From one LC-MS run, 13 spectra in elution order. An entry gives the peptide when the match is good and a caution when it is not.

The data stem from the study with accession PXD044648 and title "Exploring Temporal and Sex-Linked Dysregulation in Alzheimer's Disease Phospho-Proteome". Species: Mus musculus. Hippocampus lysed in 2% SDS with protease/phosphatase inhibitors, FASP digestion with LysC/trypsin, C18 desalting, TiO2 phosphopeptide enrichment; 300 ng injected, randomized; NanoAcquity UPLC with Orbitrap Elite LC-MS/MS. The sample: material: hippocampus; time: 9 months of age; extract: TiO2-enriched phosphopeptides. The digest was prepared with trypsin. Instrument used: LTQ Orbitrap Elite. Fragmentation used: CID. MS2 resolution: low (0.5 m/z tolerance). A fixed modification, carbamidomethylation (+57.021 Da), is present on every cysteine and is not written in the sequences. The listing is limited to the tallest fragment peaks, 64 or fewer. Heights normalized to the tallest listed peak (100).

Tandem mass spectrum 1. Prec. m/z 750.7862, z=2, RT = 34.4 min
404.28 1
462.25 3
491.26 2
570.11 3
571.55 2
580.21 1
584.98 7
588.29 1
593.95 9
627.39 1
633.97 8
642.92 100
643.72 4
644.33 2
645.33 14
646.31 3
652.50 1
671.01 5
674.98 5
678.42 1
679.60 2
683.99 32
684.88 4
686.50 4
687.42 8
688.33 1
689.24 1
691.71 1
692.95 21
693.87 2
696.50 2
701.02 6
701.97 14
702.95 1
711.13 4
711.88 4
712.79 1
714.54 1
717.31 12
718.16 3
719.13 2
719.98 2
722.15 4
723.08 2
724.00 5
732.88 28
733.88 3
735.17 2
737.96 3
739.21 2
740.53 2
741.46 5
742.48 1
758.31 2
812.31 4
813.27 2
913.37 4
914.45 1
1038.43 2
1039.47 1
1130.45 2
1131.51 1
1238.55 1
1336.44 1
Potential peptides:
1. ESPGGCTS(ph)PGSQEK, probability 0.99
Intensity explained: 43%
Backbone bonds with an ion: 6 of 13
Labelled peaks: 642.92 = y12++; 701.97 = precursor-H3PO4++; 645.33 = y6; 593.95 = y12-H3PO4++; 913.37 = y8; 812.31 = y7; 686.50 = y13++; 646.31 = y6 iso1; 570.11 = b6-H2O; 1130.45 = y10; 758.31 = b8-H3PO4; 813.27 = y7 iso1; 914.45 = y8 iso1; 1131.51 = y10 iso1

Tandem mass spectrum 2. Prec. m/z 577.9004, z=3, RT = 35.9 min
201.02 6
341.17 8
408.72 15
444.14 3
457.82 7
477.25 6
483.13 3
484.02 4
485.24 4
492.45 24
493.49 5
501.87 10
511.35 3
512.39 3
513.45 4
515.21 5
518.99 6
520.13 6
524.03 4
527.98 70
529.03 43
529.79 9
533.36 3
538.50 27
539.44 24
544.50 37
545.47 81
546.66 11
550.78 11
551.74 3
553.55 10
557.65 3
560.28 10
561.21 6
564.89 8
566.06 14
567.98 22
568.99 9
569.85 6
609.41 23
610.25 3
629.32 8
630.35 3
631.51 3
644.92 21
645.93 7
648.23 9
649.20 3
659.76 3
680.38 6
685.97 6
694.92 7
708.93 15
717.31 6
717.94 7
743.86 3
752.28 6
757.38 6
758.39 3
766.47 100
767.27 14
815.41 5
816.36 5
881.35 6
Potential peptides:
1. AEDGAAPS(ph)PSSET(ph)PKK, probability 0.60
2. AEDGAAPS(ph)PSS(ph)ETPKK, probability 0.20
3. AEDGAAPS(ph)PS(ph)SETPKK, probability 0.15
Labelled peaks (best match): 766.47 = y14++; 545.47 = precursor-H3PO4+++; 609.41 = y10++; 644.92 = y11++; 708.93 = y13++; 560.28 = y10-H3PO4++; 341.17 = b8-H3PO4++; 201.02 = b2; 717.31 = y14-H3PO4++; 515.21 = b6; 444.14 = b5; 659.76 = y13-H3PO4++

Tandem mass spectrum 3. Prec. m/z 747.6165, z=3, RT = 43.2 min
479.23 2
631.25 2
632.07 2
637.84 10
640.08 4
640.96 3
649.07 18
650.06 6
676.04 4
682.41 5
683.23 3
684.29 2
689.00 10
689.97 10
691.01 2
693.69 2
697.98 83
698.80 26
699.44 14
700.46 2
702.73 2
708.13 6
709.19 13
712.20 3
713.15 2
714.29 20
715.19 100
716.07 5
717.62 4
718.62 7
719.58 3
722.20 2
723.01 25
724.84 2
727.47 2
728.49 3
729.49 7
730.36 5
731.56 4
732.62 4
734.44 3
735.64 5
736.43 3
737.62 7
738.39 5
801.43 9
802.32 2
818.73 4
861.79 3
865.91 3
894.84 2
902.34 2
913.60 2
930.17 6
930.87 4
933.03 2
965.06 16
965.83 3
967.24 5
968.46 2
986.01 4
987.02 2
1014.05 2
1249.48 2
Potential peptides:
1. AAQS(ph)PQQHSSGDPTEEES(ph)PV, probability 0.80
Labelled peaks: 715.19 = precursor-H3PO4+++; 965.06 = b18-H3PO4++; 637.84 = b12++; 801.43 = b15++; 967.24 = y8; 986.01 = y17++; 640.08 = y5; 865.91 = b16++

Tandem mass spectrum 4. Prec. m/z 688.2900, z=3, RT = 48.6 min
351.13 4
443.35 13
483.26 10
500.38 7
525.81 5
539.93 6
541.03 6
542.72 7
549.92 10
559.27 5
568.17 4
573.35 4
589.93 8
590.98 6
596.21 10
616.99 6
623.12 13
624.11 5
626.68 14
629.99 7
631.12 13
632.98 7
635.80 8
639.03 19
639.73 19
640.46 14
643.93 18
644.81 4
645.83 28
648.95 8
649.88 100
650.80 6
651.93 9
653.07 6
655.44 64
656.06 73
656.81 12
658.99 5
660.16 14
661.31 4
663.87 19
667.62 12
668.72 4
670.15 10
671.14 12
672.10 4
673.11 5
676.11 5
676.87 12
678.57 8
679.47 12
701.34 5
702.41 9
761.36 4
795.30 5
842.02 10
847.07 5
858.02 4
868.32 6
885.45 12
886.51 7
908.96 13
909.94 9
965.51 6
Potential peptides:
1. DKTESVTS(ph)GPLS(ph)PEGSPSK, probability 0.60
2. DKTESVT(ph)SGPLS(ph)PEGSPSK, probability 0.15
Labelled peaks (best match): 649.88 = y18+++; 656.06 = precursor-H3PO4+++; 660.16 = b6; 651.93 = y12++; 702.41 = y13++; 632.98 = b12-H3PO4++; 539.93 = y10++; 868.32 = y8; 701.34 = y7; 661.31 = b6 iso1; 761.36 = b7

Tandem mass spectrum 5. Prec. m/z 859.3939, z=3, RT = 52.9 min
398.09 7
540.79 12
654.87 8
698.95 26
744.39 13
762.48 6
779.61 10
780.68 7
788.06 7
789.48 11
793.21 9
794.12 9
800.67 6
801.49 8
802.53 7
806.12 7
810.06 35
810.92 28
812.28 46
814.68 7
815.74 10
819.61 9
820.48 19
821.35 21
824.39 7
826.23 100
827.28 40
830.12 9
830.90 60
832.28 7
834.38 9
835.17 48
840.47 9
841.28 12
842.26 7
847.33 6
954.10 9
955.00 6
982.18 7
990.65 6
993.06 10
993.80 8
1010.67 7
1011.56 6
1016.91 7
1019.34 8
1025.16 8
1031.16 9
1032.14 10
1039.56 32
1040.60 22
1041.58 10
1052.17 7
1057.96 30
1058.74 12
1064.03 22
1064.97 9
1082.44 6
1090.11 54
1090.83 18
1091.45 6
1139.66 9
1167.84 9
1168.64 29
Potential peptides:
1. AAVGVTGNDITT(ph)PPNKEPPPS(ph)PEK, probability 0.90
2. AAVGVTGNDIT(ph)TPPNKEPPPS(ph)PEK, probability 0.10
Intensity explained: 22%
Backbone bonds with an ion: 8 of 23
Labelled peaks (best match): 1090.11 = y19++; 812.28 = y22+++; 1039.56 = y18++; 698.95 = y12++; 789.48 = y13++; 1139.66 = y20++; 954.10 = y16++; 1019.34 = b20++; 824.39 = b17-H3PO4++; 398.09 = b5; 847.33 = y15-H3PO4++; 1082.44 = b12-H3PO4

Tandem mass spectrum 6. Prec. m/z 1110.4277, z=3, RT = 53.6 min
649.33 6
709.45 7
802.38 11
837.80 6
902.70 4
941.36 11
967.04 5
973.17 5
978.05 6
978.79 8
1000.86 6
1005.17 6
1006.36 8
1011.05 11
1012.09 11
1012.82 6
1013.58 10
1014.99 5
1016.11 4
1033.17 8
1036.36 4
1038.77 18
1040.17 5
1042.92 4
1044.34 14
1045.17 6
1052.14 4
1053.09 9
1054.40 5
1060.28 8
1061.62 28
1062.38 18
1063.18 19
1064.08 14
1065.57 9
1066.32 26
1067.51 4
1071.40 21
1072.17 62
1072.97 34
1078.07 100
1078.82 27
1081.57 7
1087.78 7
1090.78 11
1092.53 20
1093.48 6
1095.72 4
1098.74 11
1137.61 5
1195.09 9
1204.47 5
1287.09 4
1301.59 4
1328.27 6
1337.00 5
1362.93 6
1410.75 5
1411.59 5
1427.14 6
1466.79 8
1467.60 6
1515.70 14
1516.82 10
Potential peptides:
1. TPTPLMANDSTETS(ph)EAGEEEEDHEGDSENK, probability 0.45
2. TPTPLMANDSTET(ph)SEAGEEEEDHEGDSENK, probability 0.25
3. TPTPLMANDS(ph)TETSEAGEEEEDHEGDSENK, probability 0.10
Labelled peaks (best match): 1078.07 = precursor-H3PO4+++; 1515.70 = y27++; 1011.05 = y27+++; 802.38 = y14++; 941.36 = b9; 1195.09 = y21++; 1466.79 = y27-H3PO4++ or y26++; 837.80 = y15++; 1427.14 = b26++; 649.33 = y6; 1410.75 = y25++; 1036.36 = y18++; 1052.14 = y19-H3PO4++

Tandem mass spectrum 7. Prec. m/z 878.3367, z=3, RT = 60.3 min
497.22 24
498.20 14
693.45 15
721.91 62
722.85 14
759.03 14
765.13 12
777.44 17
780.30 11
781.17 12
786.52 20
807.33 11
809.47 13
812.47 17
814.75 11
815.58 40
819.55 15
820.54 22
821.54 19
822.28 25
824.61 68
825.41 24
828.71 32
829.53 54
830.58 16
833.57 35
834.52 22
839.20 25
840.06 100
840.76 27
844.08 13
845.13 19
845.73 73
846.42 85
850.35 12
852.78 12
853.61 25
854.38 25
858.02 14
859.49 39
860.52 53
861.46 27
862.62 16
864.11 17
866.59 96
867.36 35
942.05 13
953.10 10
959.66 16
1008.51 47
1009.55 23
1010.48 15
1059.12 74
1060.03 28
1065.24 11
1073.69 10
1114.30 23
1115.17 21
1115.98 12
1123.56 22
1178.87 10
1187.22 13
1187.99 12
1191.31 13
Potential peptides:
1. DGSEQTDEEAEGPFS(ph)DDEMVTHK, probability 0.65
2. DGSEQTDEEAEGPFSDDEMVT(ph)HK, probability 0.25
Labelled peaks (best match): 840.06 = y22+++; 1059.12 = y18++; 845.73 = precursor-H3PO4+++; 721.91 = y12++; 1008.51 = y17++; 859.49 = y7; 786.52 = y13++; 693.45 = y11++; 1191.31 = b11

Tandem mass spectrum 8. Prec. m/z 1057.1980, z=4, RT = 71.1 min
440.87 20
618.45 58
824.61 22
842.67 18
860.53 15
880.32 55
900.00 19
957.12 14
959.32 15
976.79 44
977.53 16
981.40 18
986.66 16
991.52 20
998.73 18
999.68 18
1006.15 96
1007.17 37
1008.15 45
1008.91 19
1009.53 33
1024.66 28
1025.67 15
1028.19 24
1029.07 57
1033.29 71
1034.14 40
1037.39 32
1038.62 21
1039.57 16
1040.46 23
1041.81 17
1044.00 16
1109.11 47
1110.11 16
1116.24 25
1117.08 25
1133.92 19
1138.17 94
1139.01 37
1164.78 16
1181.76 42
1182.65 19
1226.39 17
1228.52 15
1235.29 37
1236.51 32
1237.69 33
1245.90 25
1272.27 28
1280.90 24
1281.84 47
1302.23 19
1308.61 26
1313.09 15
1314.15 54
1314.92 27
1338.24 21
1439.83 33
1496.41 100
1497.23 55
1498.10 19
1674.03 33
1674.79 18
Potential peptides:
1. ASQPS(ph)PPAQEAGYSTLAQSYTPDHPSELPEEPSS(ph)PQER, probability 0.55
2. AS(ph)QPSPPAQEAGYSTLAQSYTPDHPSELPEEPSS(ph)PQER, probability 0.10
3. ASQPS(ph)PPAQEAGYSTLAQSYTPDHPSELPEEPS(ph)SPQER, probability 0.10
4. ASQPSPPAQEAGYS(ph)TLAQSYTPDHPSELPEEPSS(ph)PQER, probability 0.05
Labelled peaks (best match): 1496.41 = b28++; 1006.15 = y17++; 1138.17 = y19++ or y9; 618.45 = y10++; 880.32 = y7; 1314.15 = y35+++; 1281.84 = y34+++; 976.79 = b19++; 1181.76 = y20++; 1235.29 = y10; 1674.03 = b31++; 1439.83 = b27++; 1245.90 = y21++; 1028.19 = y27+++; 1280.90 = y22++; 1040.46 = y9-H3PO4; 440.87 = y7++; 900.00 = y15++; 957.12 = y17-H3PO4++ or y16++

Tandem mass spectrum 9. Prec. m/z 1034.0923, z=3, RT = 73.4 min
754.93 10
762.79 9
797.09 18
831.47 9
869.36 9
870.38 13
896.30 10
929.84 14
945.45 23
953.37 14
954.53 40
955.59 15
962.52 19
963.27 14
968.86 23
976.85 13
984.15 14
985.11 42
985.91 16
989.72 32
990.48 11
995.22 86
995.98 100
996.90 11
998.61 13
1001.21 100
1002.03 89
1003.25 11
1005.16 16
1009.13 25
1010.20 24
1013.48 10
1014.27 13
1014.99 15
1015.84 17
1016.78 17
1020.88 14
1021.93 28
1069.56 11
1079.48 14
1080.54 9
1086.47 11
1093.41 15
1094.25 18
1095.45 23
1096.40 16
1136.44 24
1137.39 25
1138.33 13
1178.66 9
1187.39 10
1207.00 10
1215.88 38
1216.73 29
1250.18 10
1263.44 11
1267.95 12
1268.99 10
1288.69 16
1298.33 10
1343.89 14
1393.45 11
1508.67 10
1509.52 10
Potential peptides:
1. DMPHPLAGSSSEEAVGGDST(ph)PS(ph)PDLLM(ox)AR, probability 0.45
2. DMPHPLAGSSSEEAVGGDS(ph)TPS(ph)PDLLM(ox)AR, probability 0.40
Labelled peaks (best match): 1001.21 = precursor-H3PO4+++; 995.98 = y28+++; 954.53 = b20-H3PO4++; 1095.45 = y9; 797.09 = y14++; 1096.40 = y9 iso1; 998.61 = y8; 1086.47 = b22-H3PO4++; 1508.67 = b15; 754.93 = b15++; 1298.33 = b25++; 1509.52 = b15 iso1; 869.36 = b18++; 831.47 = y7

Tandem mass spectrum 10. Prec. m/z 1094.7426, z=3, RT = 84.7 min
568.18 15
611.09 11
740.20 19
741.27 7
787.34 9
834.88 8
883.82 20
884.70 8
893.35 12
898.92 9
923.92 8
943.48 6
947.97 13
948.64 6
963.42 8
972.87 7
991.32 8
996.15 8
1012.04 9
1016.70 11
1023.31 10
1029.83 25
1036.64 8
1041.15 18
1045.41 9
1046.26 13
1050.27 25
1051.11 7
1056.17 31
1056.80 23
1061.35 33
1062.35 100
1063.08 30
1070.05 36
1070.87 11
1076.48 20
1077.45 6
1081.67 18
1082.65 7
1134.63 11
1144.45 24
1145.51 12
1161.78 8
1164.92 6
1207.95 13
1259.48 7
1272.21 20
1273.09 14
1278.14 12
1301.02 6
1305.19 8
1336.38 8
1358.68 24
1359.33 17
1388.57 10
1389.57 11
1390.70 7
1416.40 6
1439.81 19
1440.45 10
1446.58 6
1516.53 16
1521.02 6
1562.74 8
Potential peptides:
1. (pyro)-QGVDDIEKFEDEGAGFEES(ph)S(ph)ETGDYEEK, probability 0.40
2. (pyro)-QGVDDIEKFEDEGAGFEES(ph)SET(ph)GDYEEK, probability 0.25
3. (pyro)-QGVDDIEKFEDEGAGFEESS(ph)ET(ph)GDYEEK, probability 0.15
4. (pyro)-QGVDDIEKFEDEGAGFEES(ph)SETGDY(ph)EEK, probability 0.05
Labelled peaks (best match): 1062.35 = precursor-H3PO4+++; 1070.05 = y18++; 1144.45 = b10; 1272.21 = y21++ or b22++; 883.82 = y14++; 1439.81 = b25++; 740.20 = y6 or b7; 1516.53 = b14; 568.18 = y4; 947.97 = y16++; 1207.95 = y20++; 1145.51 = b10 iso1; 1389.57 = b12 iso1; 611.09 = b6; 1134.63 = y19++; 1388.57 = b12; 898.92 = y16-H3PO4++; 787.34 = b15++; 834.88 = y14-H3PO4++; 1336.38 = y22++; 963.42 = y17-H3PO4++; 1259.48 = b11; 1416.40 = y11-NH3

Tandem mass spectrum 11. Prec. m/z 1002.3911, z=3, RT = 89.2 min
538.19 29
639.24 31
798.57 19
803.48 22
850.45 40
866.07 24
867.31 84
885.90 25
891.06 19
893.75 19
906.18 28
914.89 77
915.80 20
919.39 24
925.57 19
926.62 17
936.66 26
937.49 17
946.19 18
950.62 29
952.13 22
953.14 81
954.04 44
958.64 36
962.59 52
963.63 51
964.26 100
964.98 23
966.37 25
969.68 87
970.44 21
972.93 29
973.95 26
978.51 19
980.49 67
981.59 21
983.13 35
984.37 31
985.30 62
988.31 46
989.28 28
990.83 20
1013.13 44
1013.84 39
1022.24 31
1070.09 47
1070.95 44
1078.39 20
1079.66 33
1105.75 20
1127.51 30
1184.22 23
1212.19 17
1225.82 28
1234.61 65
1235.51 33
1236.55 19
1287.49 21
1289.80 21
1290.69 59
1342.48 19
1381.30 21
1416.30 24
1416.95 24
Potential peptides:
1. NPPPQDYES(ph)DDES(ph)YEVLDLTEYAR, probability 0.50
2. NPPPQDY(ph)ES(ph)DDESYEVLDLTEYAR, probability 0.20
3. NPPPQDY(ph)ESDDES(ph)YEVLDLTEYAR, probability 0.10
Labelled peaks (best match): 964.26 = b15++ or b16-H3PO4++; 969.68 = precursor-H3PO4+++; 867.31 = y7; 914.89 = b15-H3PO4++; 980.49 = y8; 1234.61 = b20++; 1070.09 = b17++; 1013.13 = b16++; 1079.66 = y9; 639.24 = y5; 1127.51 = b18++; 538.19 = y4; 1416.30 = b23++; 1184.22 = b19++; 981.59 = y8 iso1; 1078.39 = b18-H3PO4++

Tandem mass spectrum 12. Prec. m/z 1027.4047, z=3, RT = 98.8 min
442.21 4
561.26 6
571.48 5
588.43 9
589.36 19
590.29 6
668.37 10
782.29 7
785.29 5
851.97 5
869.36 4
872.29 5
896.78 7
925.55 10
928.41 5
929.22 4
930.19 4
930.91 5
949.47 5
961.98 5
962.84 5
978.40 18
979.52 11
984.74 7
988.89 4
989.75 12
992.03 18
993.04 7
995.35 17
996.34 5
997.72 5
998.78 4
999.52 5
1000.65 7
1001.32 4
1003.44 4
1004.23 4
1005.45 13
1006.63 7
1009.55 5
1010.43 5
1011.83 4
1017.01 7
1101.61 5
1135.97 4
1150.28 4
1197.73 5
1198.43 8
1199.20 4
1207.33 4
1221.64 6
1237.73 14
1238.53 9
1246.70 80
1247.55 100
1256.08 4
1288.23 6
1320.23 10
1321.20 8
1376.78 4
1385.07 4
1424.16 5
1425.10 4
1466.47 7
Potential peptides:
1. AWALFPPSDDYDDTDDDDPFNPQES(ph)K, probability 0.50
2. AWALFPPSDDY(ph)DDTDDDDPFNPQESK, probability 0.15
3. AWALFPPS(ph)DDYDDTDDDDPFNPQESK, probability 0.15
4. AWALFPPSDDYDDT(ph)DDDDPFNPQESK, probability 0.05
Labelled peaks (best match): 1246.70 = y21++; 589.36 = b5; 1237.73 = y21-H2O++; 668.37 = y5; 1320.23 = y22++; 782.29 = y6; 590.29 = b5 iso1; 928.41 = y8-H3PO4; 851.97 = y14++; 999.52 = y17-H3PO4++; 929.22 = y8-H3PO4 iso1; 1376.78 = y23++; 442.21 = b4

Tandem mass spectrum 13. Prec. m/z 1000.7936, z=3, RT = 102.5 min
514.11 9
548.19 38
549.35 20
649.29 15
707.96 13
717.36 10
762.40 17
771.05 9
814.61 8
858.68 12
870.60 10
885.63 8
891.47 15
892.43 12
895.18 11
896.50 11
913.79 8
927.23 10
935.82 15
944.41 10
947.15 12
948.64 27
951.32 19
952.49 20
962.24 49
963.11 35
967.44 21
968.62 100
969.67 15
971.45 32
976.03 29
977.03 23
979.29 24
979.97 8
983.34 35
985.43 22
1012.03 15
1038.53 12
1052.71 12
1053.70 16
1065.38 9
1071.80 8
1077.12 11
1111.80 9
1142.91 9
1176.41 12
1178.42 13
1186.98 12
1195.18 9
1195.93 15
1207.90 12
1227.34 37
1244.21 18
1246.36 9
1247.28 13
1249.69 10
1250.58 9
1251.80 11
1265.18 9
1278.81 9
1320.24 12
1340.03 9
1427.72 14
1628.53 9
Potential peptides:
1. DSELS(ph)PPTSAPSLVSFDDLAELTGQDTK, probability 0.60
2. DSELSPPTS(ph)APSLVSFDDLAELTGQDTK, probability 0.10
3. DS(ph)ELSPPTSAPSLVSFDDLAELTGQDTK, probability 0.10
Labelled peaks (best match): 548.19 = y5; 1227.34 = b23++; 971.45 = b19-H3PO4++; 967.44 = b10-H3PO4; 762.40 = y7; 891.47 = y8; 649.29 = y6; 1427.72 = b27++; 1176.41 = b22++; 944.41 = y9-H2O; 1065.38 = b10; 1195.18 = y23++; 514.11 = b5-H3PO4; 1278.81 = y24++